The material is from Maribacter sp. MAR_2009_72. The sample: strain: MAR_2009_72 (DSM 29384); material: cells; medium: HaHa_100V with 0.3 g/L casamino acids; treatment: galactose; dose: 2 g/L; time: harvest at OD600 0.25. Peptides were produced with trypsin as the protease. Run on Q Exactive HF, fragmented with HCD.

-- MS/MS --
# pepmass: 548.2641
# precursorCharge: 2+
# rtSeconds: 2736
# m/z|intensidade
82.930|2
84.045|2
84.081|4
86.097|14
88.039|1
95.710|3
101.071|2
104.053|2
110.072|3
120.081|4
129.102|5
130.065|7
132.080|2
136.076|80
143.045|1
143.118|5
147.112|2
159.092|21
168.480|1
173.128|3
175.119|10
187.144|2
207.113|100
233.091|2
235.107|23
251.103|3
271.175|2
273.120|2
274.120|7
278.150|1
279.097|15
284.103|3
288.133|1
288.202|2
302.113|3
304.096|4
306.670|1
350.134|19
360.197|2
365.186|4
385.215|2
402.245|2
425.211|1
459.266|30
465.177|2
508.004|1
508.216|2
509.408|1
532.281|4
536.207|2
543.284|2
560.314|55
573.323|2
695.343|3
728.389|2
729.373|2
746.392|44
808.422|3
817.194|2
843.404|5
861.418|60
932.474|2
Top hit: AYDWTGNIR
Confidence: 99%
Elemental formula: C49H70N14O15; Share of listed intensity explained: 86%; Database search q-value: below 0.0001
Labelled peaks: 86.097 immonium L/I; 88.039 immonium D; 136.076 immonium Y; 159.092 immonium W; 175.119 y1; 207.113 a2; 235.107 b2; 251.103 int. YD-CO; 271.175 y2-NH3; 273.120 int. TGN; 274.120 int. DW-CO; 279.097 int. YD; 288.133 int. WT; 288.202 y2; 302.113 int. DW; 350.134 b3; 365.186 y6-NH3²⁺; 385.215 y3-NH3; 402.245 y3; 459.266 y4; 465.177 int. YDW; 508.216 a4; 536.207 b4; 543.284 y5-NH3; 560.314 y5; 729.373 y6-NH3; 746.392 y6; 843.404 y7-H2O; 861.418 y7